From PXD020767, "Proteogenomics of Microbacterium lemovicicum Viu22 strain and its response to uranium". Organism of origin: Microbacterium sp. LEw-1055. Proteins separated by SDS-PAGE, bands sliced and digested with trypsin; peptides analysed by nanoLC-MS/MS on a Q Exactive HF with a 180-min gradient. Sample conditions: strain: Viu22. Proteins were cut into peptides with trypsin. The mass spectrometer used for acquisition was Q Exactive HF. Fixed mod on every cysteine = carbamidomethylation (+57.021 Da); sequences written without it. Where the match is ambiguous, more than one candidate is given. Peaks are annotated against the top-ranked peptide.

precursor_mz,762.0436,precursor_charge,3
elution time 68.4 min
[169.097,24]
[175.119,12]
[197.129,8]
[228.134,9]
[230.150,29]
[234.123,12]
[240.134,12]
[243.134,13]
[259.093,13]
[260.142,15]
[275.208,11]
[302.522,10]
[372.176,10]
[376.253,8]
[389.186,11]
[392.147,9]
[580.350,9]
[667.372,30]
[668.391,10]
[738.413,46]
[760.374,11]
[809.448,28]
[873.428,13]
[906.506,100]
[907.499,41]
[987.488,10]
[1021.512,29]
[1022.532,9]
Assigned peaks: 275.208 = y2 +KK, 376.253 = y3 +T, 580.350 = y5 +GF, 667.372 = y6 +S, 738.413 = y7 +A, 809.448 = y8 +A, 906.506 = y9 +P, 1021.512 = y10 +D, 260.142 = b2 +MK, 389.186 = b3 +E, 873.428 = b7, 987.488 = b8 +N, 169.097 = internal PA, 228.134 = internal LN, 230.150 = internal TK, 240.134 = internal PAA, 243.134 = internal EL, 259.093 = internal EE, 372.176 = internal ELE, 392.147 = internal FED
Best hit: MKELEELNFEDPAASGFTKK, probability 99%
Mods: none
Chemical formula: C101H158N24O34S
Theoretical neutral mass: 2283.1093 Da
Mass error: -0.1 ppm
Explained intensity: 79%
Cleavages seen: 12 of 19
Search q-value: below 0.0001